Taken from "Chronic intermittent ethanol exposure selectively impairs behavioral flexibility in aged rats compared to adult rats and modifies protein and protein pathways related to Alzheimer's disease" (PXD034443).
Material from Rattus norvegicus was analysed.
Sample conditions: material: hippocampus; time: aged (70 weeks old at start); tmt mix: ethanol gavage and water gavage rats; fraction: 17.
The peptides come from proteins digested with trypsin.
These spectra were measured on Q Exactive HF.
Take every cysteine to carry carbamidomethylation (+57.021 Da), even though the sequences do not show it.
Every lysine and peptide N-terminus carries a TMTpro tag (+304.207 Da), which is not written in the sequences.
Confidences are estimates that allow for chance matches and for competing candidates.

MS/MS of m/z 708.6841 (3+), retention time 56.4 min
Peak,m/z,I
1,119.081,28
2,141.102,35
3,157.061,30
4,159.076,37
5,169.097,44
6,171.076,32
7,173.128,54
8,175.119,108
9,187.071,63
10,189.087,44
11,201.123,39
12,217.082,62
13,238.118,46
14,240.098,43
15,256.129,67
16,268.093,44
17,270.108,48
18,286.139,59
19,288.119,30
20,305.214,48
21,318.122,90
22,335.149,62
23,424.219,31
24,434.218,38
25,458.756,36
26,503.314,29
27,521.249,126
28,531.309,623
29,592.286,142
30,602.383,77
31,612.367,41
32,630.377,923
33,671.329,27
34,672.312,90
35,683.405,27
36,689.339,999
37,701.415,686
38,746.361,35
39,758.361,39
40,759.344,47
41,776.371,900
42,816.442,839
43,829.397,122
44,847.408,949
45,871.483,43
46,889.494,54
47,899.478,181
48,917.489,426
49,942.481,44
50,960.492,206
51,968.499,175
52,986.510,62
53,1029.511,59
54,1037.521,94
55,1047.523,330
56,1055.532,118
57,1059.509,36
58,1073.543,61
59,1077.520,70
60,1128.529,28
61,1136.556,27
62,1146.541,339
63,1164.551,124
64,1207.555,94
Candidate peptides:
1) PEVADTCSLASPASVCR (prob. 0.99)
Modifications: only the fixed ones
Chemical formula: C81[13C]7H147N23[15N]2O31S2
Monoisotopic mass: 2123.0312 Da
Precursor error: -0.3 ppm
Share of listed intensity explained: 92%
Bond coverage: 15 of 16
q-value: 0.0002
Protein: Leukotriene A-4 hydrolase (Lta4h, P30349)
Organism: Rattus norvegicus
Observed mass: 2123.030 Da
Order taken from the database: P1-E2
Marked peaks: {"int(PA-CO)": 141.102, "int(AS)": 159.076, "int(PA)": 169.097, "int(SL-CO)": 173.128, "y1": 175.119, "int(AD)": 187.071, "int(DT-CO)": 189.087, "int(SL)": 201.123, "int(DT)": 217.082, "int(ASP-H2O)": 238.118, "int(ASP)": 256.129, "int(ADT-H2O)": 270.108, "int(VAD)": 286.139, "int(ADT)": 288.119, "whole tag": 305.214, "y2-NH3": 318.122, "y2": 335.149, "y3": 434.218, "a2": 503.314, "y4": 521.249, "b2": 531.309, "y5": 592.286, "a3": 602.383, "b3-H2O": 612.367, "b3": 630.377, "y6-H2O": 671.329, "y6-NH3": 672.312, "b4-H2O": 683.405, "y6": 689.339, "b4": 701.415, "y7-H2O": 758.361, "y7-NH3": 759.344, "y7": 776.371, "b5": 816.442, "y8-H2O": 829.397, "y8": 847.408, "a6": 889.494, "b6-H2O": 899.478, "b6": 917.489, "y9-H2O": 942.481, "y9": 960.492, "y10-H2O": 1029.511, "y10": 1047.523, "b7-H2O": 1059.509, "b7": 1077.520, "a8": 1136.556, "b8-H2O": 1146.541, "b8": 1164.551, "y11": 1207.555}